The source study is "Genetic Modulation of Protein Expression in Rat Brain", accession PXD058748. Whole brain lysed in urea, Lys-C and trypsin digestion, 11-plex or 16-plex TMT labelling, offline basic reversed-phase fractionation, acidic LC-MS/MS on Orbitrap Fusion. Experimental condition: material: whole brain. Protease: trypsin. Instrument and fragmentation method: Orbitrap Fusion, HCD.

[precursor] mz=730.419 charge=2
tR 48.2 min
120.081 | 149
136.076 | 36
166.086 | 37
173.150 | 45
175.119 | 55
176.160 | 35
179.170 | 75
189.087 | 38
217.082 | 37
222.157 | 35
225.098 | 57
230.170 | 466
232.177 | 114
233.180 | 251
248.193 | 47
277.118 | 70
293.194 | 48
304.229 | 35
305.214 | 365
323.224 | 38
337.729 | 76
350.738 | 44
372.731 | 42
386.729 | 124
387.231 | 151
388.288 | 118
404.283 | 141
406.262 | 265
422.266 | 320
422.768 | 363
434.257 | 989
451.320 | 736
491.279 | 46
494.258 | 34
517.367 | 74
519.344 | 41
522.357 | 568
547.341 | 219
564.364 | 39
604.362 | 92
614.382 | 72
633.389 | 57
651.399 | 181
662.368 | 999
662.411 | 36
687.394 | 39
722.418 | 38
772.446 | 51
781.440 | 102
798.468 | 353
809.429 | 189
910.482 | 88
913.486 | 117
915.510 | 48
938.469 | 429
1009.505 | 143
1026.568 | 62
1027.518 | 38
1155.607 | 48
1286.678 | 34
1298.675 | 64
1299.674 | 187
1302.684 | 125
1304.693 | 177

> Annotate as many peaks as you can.
y1: 451.32
y2: 522.36
y3: 651.40
y4: 798.47
y5: 913.49
b1: 434.26
b2: 547.34
b3: 662.37
b4: 809.43
y3-H2O: 633.39
y4-NH3: 781.44
a1: 406.26
a2: 519.34
int. FE: 277.12
immonium F: 120.08
intact tag: 305.21

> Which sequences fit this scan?
(tmtpro)-ELDFEAK(tmtpro)
Probability correct: 0.99

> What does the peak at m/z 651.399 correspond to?
The peak at m/z 651.399 is y3: the last 3 residues (EAK), charge 1+.

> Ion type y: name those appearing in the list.
y1, y2, y3, y4 and y5.